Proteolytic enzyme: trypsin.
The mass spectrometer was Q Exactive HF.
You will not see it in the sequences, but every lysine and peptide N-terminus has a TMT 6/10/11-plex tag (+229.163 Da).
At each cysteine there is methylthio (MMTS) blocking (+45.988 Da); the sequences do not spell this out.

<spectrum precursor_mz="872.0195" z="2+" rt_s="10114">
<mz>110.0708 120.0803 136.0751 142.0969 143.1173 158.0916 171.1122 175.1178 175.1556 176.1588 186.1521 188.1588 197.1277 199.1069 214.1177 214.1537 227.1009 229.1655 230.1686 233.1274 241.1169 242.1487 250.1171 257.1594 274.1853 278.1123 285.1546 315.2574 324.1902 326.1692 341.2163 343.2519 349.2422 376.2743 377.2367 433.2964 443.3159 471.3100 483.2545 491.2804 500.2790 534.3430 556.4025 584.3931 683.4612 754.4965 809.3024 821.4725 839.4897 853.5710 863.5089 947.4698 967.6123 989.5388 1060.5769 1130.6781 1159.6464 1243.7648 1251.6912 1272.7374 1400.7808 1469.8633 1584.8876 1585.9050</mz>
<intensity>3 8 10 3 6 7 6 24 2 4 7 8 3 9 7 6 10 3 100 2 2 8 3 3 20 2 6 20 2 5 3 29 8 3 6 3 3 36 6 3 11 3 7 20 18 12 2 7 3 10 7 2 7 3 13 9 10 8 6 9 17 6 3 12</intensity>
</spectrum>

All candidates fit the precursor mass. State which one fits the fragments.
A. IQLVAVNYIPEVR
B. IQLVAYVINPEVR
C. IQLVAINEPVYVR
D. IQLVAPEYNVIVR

The answer is A.

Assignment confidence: 99%
Peak assignments: 136.08: imm Y, 143.12: int VA-CO, 158.09: y1-NH3, 171.11: int VA, 175.12: y1, 199.11: int PE-CO, 214.12: int VN, 214.15: int QL-CO, 227.10: int PE, 230.17: intact tag, 242.15: int QL, 250.12: int NY-CO, 257.16: y2-NH3, 274.19: y2, 278.11: int NY, 285.15: int AVN, 315.26: a1, 326.17: int PEV, 341.22: int QLV, 343.25: b1, 443.32: a2, 471.31: b2, 483.25: y4-NH3, 500.28: y4, 556.40: a3, 584.39: b3, 683.46: b4, 754.50: b5, 853.57: b6, 863.51: prec-NH3++, 967.61: b7, 989.54: y8, 1060.58: y9, 1130.68: b8, 1159.65: y10, 1243.76: b9, 1272.74: y11, 1400.78: y12, 1469.86: b11